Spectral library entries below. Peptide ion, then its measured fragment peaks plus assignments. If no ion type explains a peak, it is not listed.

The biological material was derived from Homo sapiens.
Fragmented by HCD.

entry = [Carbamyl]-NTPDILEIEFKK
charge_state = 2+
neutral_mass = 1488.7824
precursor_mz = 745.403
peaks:
(102.0556,10) imm. E
(120.0814,27) imm. F
(129.1029,99) y(1)-H2O
(130.0613,10) a(1)
(130.0872,16) y(1)-NH3
(147.1135,45) y(1)
(158.0567,91) b(1)
(185.0925,21) internal-PD-CO
(201.1242,20) internal-DI-CO
(213.0879,100) internal-PD
(215.1404,12) internal-LE-CO
(227.1778,10) internal-IL
(229.1195,25) internal-DI
(231.1090,12) a(2)
(241.0924,14) b(2)-H2O
(243.1353,34) internal-LE
(259.1048,30) b(2)
(275.2088,35) y(2)
(276.1717,37) internal-FK
(296.1257,16) internal-TPD-H2O
(314.1355,15) internal-TPD
(326.1725,92) internal-PDI
(356.2218,11) internal-ILE
(372.1794,20) internal-EIE
(422.2778,66) y(3)
(439.2574,30) internal-PDIL
(453.1751,10) b(4)-H2O
(454.1582,26) b(4)-NH3
(471.2492,14) internal-DILE
(485.2612,19) internal-LEIE
(551.3198,32) y(4)
(568.3015,43) internal-PDILE
(616.3505,32) y(10)^2
(664.4069,33) y(5)
(775.4382,11) y(6)-H2O
(793.4515,71) y(6)
(906.5370,86) y(7)
(1019.6213,47) y(8)
(1134.6447,54) y(9)
(1231.6984,85) y(10)
$$$$
Probability correct: 99%

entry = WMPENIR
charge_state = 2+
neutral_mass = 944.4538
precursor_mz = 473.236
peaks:
(158.0946,2) y(1)-NH3
(159.0924,12) imm. W
(175.1198,12) y(1)
(199.1086,3) internal-PE-CO
(200.1405,2) internal-NI-CO
(227.1036,5) internal-PE
(228.1350,1) internal-NI
(288.2042,2) y(2)
(290.1335,14) a(2)
(314.6756,13) y(5)^2
(318.1281,2) b(2)
(341.1475,8) internal-PEN
(385.2206,4) y(3)-NH3
(402.2482,14) y(3)
(454.2313,3) internal-PENI
(513.2788,1) y(4)-H2O
(531.2911,13) y(4)
(610.3381,2) y(5)-H2O
(611.3184,7) y(5)-NH3
(628.3444,100) y(5)
(759.3860,7) y(6)
$$$$
Probability correct: 99%

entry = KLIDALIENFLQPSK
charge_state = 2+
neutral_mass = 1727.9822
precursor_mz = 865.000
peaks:
(120.0812,15) imm. F
(129.1024,42) y(1)-H2O
(147.1129,5) y(1)
(185.0922,3) internal-PS
(185.1279,3) internal-AL
(216.1332,3) y(2)-H2O
(227.1751,5) internal-LI
(234.1451,9) y(2)
(242.1861,5) b(2)
(244.0918,3) internal-EN
(300.1544,4) internal-IDA
(331.1975,100) y(3)
(355.2700,8) b(3)
(413.2381,5) internal-LIDA
(441.2454,9) y(4)-H2O
(442.2299,9) y(4)-NH3
(459.2597,7) y(4)
(470.2943,14) b(4)
(541.3322,15) b(5)
(626.4256,8) a(6)
(654.4175,16) b(6)
(767.5049,6) b(7)
(962.4933,25) y(8)
(1075.5736,25) y(9)
(1157.6506,14) b(10)
(1188.6625,14) y(10)
(1259.7001,9) y(11)
(1270.7466,7) b(11)
(1374.7174,21) y(12)
(1398.8003,25) b(12)
(1487.8047,24) y(13)
$$$$
Probability correct: 99%